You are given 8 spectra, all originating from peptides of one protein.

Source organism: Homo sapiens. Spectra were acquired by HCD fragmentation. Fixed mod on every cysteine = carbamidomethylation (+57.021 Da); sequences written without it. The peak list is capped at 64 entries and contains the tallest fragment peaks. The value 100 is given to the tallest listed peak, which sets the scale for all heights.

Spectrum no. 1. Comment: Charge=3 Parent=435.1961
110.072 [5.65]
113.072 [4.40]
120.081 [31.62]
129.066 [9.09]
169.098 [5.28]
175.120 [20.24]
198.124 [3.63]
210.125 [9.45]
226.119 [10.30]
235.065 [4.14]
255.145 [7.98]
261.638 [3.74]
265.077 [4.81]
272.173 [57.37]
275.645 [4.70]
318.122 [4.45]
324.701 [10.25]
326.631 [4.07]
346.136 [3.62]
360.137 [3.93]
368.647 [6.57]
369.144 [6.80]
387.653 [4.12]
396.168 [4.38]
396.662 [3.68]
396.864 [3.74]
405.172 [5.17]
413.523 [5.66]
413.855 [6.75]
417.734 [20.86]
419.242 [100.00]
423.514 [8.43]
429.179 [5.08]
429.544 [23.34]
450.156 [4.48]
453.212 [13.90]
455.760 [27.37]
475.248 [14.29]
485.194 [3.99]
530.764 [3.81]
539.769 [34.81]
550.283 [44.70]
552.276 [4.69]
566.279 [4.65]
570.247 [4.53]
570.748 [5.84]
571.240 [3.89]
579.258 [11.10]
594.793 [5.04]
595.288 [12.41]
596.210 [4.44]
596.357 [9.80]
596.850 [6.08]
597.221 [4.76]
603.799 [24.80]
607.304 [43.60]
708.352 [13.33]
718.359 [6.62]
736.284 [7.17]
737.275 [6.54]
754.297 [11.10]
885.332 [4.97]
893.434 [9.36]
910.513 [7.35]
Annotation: 175.120 y1, 272.173 y2, 419.242 y3, 210.125 y3++, 550.283 y4, 275.645 y4++, 607.304 y5, 708.352 y6, 893.434 y8, 754.297 b7, 885.332 b8, 255.145 y2-NH3, 450.156 b4-H2O, 736.284 b7-H2O, 737.275 b7-NH3, 368.647 b7-H2O++, 110.072 imm(H), 120.081 imm(F)
Likeliest peptide: (ac)-ACHGQTGMFPR
P(correct): 99%

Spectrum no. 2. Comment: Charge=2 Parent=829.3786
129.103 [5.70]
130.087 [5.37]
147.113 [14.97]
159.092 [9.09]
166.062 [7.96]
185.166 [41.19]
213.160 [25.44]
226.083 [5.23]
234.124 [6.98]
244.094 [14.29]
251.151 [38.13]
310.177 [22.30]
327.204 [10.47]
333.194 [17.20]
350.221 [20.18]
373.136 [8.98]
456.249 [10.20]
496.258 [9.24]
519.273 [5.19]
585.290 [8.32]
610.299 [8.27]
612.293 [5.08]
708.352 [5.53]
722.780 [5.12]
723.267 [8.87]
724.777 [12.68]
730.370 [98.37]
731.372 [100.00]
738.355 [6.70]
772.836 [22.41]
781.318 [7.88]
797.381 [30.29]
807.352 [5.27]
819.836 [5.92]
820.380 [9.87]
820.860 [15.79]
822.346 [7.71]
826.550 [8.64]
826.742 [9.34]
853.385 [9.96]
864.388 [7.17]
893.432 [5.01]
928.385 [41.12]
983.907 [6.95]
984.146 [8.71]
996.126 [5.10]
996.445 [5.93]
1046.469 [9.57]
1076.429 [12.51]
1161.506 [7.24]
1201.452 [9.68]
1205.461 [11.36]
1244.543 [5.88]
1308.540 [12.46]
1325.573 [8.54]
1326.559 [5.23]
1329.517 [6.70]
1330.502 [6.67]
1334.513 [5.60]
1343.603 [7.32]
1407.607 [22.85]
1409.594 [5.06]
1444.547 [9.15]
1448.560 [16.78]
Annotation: 147.113 y1, 333.194 y2, 519.273 y3, 730.370 y5, 1046.469 y8, 1161.506 y9, 1308.540 y10, 1407.607 y11, 772.836 y12++, 251.151 b2, 350.221 b3, 928.385 b8, 1325.573 b11, 129.103 y1-H2O, 130.087 y1-NH3, 1244.543 y10-CH4SO, 1343.603 y11-CH4SO, 864.388 b8-CH4SO, 797.381 precursor-CH4SO++, 820.380 precursor-H2O++, 820.860 precursor-NH3++, 159.092 imm(W)
Likeliest peptide: IHVM(ox)DNSDPNWWK
P(correct): 99%

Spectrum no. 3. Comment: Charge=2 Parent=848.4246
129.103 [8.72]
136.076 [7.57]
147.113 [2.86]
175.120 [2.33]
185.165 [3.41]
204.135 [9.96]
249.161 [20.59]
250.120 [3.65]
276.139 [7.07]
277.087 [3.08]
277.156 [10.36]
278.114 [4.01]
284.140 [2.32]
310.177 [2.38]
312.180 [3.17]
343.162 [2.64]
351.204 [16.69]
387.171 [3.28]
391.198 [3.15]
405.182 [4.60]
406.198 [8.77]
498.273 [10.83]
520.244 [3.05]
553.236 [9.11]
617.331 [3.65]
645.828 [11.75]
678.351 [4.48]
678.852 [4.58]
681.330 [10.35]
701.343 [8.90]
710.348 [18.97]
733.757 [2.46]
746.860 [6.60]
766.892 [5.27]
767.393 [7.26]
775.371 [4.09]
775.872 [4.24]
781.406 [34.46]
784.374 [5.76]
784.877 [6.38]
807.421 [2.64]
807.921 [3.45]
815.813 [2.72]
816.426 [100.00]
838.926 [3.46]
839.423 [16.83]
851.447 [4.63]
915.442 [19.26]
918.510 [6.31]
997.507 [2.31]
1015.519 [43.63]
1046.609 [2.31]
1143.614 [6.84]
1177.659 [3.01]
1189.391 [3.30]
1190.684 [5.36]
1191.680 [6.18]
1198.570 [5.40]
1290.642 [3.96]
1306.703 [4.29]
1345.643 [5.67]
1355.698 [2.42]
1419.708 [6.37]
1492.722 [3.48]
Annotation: 147.113 y1, 204.135 y2, 351.204 y3, 498.273 y4, 781.406 y6, 1015.519 y8, 1143.614 y9, 1290.642 y10, 645.828 y10++, 710.348 y11++, 766.892 y12++, 277.156 b2, 406.198 b3, 553.236 b4, 681.330 b5, 915.442 b7, 1198.570 b9, 1345.643 b10, 1492.722 b11, 746.860 b11++, 775.371 b12++, 129.103 y1-H2O, 1355.698 y11-CH4SO, 678.351 y11-CH4SO++, 701.343 y11-H2O++, 617.331 b5-CH4SO, 851.447 b7-CH4SO, 249.161 a2, 816.426 precursor-CH4SO++, 839.423 precursor-H2O++, 276.139 int(M(ox)K), 277.087 int(EM(ox)), 284.140 int(PW), 387.171 int(EM(ox)K-H2O), 405.182 int(EM(ox)K), 136.076 imm(Y), 678.852 y11-CH4SO++ isotope, 767.393 y12++ isotope, 775.872 b12++ isotope
Likeliest peptide: YIEM(ox)KPHPWFFGK
P(correct): 99%

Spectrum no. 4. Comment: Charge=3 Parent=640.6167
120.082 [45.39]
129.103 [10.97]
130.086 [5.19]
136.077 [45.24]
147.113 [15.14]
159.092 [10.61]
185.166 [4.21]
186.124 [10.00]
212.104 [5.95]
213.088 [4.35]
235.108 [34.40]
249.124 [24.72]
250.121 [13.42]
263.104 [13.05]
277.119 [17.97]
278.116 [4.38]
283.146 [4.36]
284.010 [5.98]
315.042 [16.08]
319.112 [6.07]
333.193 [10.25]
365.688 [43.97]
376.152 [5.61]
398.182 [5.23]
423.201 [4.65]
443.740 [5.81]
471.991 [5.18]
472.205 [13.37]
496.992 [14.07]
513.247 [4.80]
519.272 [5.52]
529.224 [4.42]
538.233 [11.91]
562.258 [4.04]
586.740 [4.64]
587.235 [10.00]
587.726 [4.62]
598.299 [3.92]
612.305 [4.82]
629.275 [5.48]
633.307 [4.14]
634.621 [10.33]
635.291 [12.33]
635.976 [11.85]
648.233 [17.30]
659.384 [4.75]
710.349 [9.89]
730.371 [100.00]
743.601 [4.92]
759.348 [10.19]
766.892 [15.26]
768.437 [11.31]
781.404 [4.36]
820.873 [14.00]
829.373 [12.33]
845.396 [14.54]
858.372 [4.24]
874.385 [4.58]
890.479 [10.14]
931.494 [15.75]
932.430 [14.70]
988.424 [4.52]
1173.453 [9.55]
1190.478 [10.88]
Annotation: 147.113 y1, 333.193 y2, 519.272 y3, 633.307 y4, 730.371 y5, 365.688 y5++, 845.396 y6, 423.201 y6++, 932.430 y7, 829.373 y13++, 263.104 b2, 513.247 b4, 612.305 b5, 759.348 b6, 874.385 b7, 988.424 b8, 538.233 b9++, 1190.478 b10, 129.103 y1-H2O, 130.086 y1-NH3, 820.873 y13-NH3++, 529.224 b9-H2O++, 1173.453 b10-NH3, 586.740 b10-H2O++, 587.235 b10-NH3++, 235.108 a2, 634.621 precursor-H2O+++, 212.104 int(PN), 213.088 int(DP), 398.182 int(PNW), 120.082 imm(F), 159.092 imm(W)
Likeliest peptide: DFIHVM(ox)DNSDPNWWK
P(correct): 99%

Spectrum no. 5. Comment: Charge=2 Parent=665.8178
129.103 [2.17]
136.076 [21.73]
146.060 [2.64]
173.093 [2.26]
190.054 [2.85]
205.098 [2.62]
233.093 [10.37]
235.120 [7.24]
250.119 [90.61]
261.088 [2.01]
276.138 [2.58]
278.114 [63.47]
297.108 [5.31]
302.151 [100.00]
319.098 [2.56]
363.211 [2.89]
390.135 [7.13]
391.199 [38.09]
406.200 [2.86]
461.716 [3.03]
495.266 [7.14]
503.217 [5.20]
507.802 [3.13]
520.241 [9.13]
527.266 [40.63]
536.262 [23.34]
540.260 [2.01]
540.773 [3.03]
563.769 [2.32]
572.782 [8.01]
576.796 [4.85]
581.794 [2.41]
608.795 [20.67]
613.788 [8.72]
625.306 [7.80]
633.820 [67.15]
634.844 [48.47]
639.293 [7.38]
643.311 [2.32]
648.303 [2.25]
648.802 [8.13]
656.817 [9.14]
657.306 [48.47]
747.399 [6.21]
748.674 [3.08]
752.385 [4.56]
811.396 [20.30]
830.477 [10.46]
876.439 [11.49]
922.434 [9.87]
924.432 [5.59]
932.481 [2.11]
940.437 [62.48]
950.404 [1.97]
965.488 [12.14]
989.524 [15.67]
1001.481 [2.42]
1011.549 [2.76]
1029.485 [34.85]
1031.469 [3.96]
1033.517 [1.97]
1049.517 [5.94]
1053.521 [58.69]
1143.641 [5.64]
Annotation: 205.098 y1, 302.151 y2, 536.262 y4, 811.396 y6, 406.200 y6++, 940.437 y7, 1053.521 y8, 527.266 y8++, 608.795 y9++, 278.114 b2, 391.199 b3, 520.241 b4, 1029.485 b8, 563.769 b9++, 747.399 y6-CH4SO, 876.439 y7-CH4SO, 922.434 y7-H2O, 461.716 y7-H2O++, 989.524 y8-CH4SO, 495.266 y8-CH4SO++, 576.796 y9-CH4SO++, 261.088 b2-NH3, 503.217 b4-NH3, 965.488 b8-CH4SO, 250.119 a2, 633.820 precursor-CH4SO++, 656.817 precursor-H2O++, 657.306 precursor-NH3++, 235.120 int(PH), 276.138 int(M(ox)K), 136.076 imm(Y)
Likeliest peptide: NYIEM(ox)KPHPW
P(correct): 99%

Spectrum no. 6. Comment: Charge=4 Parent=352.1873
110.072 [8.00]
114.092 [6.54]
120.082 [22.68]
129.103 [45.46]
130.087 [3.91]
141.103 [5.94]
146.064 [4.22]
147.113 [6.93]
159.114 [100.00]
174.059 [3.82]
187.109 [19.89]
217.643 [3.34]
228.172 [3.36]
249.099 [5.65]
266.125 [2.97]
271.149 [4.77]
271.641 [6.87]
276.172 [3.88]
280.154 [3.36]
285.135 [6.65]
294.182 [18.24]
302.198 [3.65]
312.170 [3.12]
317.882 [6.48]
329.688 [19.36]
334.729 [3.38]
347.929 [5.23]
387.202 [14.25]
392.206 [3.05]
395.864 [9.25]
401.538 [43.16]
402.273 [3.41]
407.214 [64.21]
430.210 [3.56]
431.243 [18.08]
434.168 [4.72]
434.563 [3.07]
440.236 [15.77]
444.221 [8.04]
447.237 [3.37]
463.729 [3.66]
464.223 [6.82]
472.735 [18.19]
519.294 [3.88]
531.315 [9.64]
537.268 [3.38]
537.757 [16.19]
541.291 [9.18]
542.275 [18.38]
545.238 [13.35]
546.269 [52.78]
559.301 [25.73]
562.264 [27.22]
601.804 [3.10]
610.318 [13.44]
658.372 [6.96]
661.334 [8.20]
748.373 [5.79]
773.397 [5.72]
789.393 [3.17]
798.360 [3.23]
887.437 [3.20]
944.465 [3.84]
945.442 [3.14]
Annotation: 147.113 y1, 294.182 y2, 431.243 y3, 559.301 y4, 280.154 y4++, 658.372 y5, 329.688 y5++, 773.397 y6, 387.202 y6++, 887.437 y7, 444.221 y7++, 944.465 y8, 472.735 y8++, 546.269 y9++, 610.318 y10++, 407.214 y10+++, 440.236 y11+++, 187.109 b2, 519.294 b5, 129.103 y1-H2O, 130.087 y1-NH3, 276.172 y2-H2O, 541.291 y4-H2O, 542.275 y4-NH3, 271.641 y4-NH3++, 463.729 y8-H2O++, 464.223 y8-NH3++, 537.268 y9-H2O++, 537.757 y9-NH3++, 601.804 y10-NH3++, 159.114 a2, 347.929 precursor-NH3++++, 228.172 int(VK), 266.125 int(QH), 285.135 int(HF), 434.168 int(FGND), 447.237 int(KFGN), 110.072 imm(H), 120.082 imm(F)
Likeliest peptide: SVKFGNDVQHFK
P(correct): 99%

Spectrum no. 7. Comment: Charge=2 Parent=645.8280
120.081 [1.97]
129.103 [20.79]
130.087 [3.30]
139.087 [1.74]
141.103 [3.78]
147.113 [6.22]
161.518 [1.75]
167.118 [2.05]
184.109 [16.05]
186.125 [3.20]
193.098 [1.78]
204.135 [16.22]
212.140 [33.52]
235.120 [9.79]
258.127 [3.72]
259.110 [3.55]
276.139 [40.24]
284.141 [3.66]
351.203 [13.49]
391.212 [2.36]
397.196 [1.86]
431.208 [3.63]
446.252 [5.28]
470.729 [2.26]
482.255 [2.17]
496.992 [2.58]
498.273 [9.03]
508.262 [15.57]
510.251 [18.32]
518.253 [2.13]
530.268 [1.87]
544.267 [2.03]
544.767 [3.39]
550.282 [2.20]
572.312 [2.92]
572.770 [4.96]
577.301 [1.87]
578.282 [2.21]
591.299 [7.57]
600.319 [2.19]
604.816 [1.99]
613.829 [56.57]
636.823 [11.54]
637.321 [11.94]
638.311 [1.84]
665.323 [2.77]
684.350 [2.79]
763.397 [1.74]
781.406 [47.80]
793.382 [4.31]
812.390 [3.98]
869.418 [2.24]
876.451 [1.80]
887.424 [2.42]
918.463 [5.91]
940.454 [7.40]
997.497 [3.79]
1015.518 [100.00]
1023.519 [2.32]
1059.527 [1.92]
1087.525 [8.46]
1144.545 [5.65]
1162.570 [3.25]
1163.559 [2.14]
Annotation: 147.113 y1, 204.135 y2, 351.203 y3, 498.273 y4, 684.350 y5, 781.406 y6, 918.463 y7, 1015.518 y8, 508.262 y8++, 572.312 y9++, 276.139 b2, 510.251 b4, 793.382 b6, 397.196 b6++, 940.454 b7, 470.729 b7++, 1087.525 b8, 544.267 b8++, 1144.545 b9, 572.770 b9++, 129.103 y1-H2O, 130.087 y1-NH3, 186.125 y2-H2O, 212.140 b2-CH4SO, 258.127 b2-H2O, 259.110 b2-NH3, 446.252 b4-CH4SO, 876.451 b7-CH4SO, 1023.519 b8-CH4SO, 482.255 a4, 1059.527 a8, 613.829 precursor-CH4SO++, 636.823 precursor-H2O++, 637.321 precursor-NH3++, 235.120 int(PH), 284.141 int(PW), 431.208 int(PWF), 518.253 int(PHPW), 578.282 int(PWFF), 665.323 int(PHPWF), 812.390 int(PHPWFF), 120.081 imm(F)
Likeliest peptide: M(ox)KPHPWFFGK
P(correct): 99%

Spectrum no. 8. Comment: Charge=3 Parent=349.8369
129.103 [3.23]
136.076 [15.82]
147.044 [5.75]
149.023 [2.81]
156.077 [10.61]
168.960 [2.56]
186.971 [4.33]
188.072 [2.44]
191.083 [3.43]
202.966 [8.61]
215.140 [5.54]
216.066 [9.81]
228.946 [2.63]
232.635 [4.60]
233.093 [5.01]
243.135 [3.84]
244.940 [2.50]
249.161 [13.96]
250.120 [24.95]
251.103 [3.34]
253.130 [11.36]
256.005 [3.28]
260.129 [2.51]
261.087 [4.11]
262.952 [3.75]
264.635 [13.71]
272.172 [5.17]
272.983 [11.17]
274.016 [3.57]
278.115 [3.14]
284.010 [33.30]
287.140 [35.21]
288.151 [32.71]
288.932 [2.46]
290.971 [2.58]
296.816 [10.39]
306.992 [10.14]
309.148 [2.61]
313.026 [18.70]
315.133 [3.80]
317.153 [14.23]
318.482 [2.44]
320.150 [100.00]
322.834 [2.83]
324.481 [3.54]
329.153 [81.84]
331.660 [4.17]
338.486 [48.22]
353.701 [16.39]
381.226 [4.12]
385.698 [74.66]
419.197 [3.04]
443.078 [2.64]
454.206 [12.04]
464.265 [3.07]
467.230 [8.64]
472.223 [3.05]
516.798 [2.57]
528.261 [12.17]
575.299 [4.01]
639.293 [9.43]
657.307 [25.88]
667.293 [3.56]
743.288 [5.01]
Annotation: 156.077 y1, 253.130 y2, 381.226 y3, 528.261 y4, 264.635 y4++, 657.307 y5, 329.153 y5++, 385.698 y6++, 467.230 y7++, 278.115 b2, 464.265 y4-CH4SO, 232.635 y4-CH4SO++, 639.293 y5-H2O, 320.150 y5-H2O++, 353.701 y6-CH4SO++, 261.087 b2-NH3, 250.120 a2, 215.140 int(IE-CO), 243.135 int(IE), 136.076 imm(Y)
Likeliest peptide: NYIEM(ox)KPH
P(correct): 99%

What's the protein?
Growth factor receptor-bound protein 2 (GRB2, P62993).

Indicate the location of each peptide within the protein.
NYIEMKPH (51-58), NYIEMKPHPW (51-60), YIEMKPHPWFFGK (52-64), MKPHPWFFGK (55-64), SVKFGNDVQHFK (98-109), DFIHVMDNSDPNWWK (181-195), IHVMDNSDPNWWK (183-195), ACHGQTGMFPR (197-207).

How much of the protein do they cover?
24%, that is 52 of 217 residues.